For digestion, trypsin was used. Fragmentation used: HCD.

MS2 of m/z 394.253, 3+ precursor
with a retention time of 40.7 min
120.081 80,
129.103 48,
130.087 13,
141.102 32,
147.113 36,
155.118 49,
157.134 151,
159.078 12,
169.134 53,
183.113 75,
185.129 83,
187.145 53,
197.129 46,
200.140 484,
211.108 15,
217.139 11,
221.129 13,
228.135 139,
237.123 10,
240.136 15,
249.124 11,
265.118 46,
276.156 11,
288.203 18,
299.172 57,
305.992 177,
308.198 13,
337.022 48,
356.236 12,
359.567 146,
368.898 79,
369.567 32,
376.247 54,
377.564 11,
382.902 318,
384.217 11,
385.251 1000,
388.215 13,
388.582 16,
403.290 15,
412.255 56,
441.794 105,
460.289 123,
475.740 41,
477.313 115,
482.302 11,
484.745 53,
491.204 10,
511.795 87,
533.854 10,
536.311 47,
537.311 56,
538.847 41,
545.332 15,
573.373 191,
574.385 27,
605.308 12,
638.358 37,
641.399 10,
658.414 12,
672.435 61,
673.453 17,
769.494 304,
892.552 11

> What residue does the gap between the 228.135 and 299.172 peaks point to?
The gap is 71.037, which matches alanine (A), residue mass 71.037.

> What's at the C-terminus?
It is lysine (K).

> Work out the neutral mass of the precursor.
Mass (neutral) 1179.737 Da, computed as (m/z − 1.00728) × 3.

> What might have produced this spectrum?
NLAIPVINKAK
Match confidence: 99%
Alternatives: none

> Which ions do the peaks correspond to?
y1-H2O = 129.103, y1-NH3 = 130.087, y1 = 147.113, int LA-CO = 157.134, int PV-CO = 169.134, int LA = 185.129, int PV = 197.129, a2 = 200.140, b2-NH3 = 211.108, b2 = 228.135, b3 = 299.172, y10^3+ = 356.236, y7^2+ = 385.251, b4 = 412.255, y8^2+ = 441.794, y4 = 460.289, y9^2+ = 477.313, b9^2+ = 482.302, y10^2+ = 533.854, y5 = 573.373, y7 = 769.494